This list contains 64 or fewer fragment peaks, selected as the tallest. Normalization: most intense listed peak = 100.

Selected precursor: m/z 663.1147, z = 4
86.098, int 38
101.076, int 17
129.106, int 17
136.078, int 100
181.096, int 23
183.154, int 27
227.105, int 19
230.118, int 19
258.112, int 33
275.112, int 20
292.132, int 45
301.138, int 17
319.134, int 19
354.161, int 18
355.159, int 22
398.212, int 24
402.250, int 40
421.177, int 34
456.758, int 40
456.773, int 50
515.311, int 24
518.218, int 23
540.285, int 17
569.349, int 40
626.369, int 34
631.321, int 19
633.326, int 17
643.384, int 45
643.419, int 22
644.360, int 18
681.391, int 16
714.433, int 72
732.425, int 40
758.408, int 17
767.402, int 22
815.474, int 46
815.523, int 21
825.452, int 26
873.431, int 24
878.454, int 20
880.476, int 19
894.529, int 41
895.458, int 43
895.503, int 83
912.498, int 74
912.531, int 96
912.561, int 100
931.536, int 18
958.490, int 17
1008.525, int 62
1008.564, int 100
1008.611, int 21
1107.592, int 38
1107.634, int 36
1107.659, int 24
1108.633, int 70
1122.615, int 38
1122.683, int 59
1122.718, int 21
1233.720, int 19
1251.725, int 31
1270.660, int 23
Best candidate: KLAQQYYLVYQEPIPTAQLVQR
Assignment confidence: confident, 99%
Other contenders: none
Modified residues: none
Formula: C123H193N31O34
Monoisotopic mass: 2648.4326 Da
Backbone bonds with an ion: 13 of 21
Protein's organism: Homo sapiens
Measured neutral mass: 2648.430 Da
Order not fixed by the main ion series: K1-Q5, P13-I14, Q18-L19, V20-R22
Annotation:
ion	m/z
imm. Y	136.078
b8	1008.564
y8	912.531
y8-NH3	895.503
y6	714.433
y10	1122.683
y8^2	456.773
y7	815.474
y5	643.384
int(QY)	292.132
b7	895.458
y8-H2O	894.529
y3	402.250
b6	732.425
b5	569.349
imm. L/I	86.098
b9	1107.634
int(YQE)	421.177
y11^2	626.369
int(QE)	258.112
y11	1251.725
b10	1270.660
y9-NH3	1008.611
b7-NH3	878.454
int(QE-CO)	230.118
y11-H2O	1233.720
int(EP)	227.105
y12-H2O^2	681.391

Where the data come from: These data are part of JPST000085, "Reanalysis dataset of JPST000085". The specimen is from Homo sapiens. Conditions of this sample: strain: 585A1 induced pluripotent stem cell line; material: cells. Protein cleavage by trypsin. Acquisition instrument: TripleTOF 5600.